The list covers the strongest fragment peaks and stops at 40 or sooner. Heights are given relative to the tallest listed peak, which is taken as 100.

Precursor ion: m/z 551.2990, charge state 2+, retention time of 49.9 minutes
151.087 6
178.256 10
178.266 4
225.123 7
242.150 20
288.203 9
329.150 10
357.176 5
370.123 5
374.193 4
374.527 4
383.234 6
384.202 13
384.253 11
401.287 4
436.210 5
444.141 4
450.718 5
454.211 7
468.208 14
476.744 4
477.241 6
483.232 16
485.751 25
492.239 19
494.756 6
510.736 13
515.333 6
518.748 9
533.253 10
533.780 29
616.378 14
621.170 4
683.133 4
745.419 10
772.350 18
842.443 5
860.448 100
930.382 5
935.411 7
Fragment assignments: 225.123 is b2-NH3; 242.150 is b2; 288.203 is y2; 357.176 is b3; 401.287 is y3; 468.208 is b4-H2O; 476.744 is b8-H2O(2+); 477.241 is b8-NH3(2+); 485.751 is b8(2+); 494.756 is y8(2+); 515.333 is y4; 616.378 is y5; 745.419 is y6; 842.443 is y7-H2O; 860.448 is y7
Call: LQDETNLRL
Match confidence: very high
Monoisotopic mass: 1100.5826 Da
Share of listed intensity explained: 51%
Protein: Glial fibrillary acidic protein (GFAP, P14136)
Protein's organism: Homo sapiens
Neutral mass: 1100.583 Da

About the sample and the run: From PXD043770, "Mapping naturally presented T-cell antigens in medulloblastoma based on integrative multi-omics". Species sampled: Homo sapiens. Experimental condition: material: brain tumor tissue; clinical group: medulloblastoma; extract: HLA class I immunoprecipitation (W6/32). These peptides were analyzed without prior protease digestion. The peptide ions were fragmented by CID; the mass spectrometer was Orbitrap Fusion Lumos.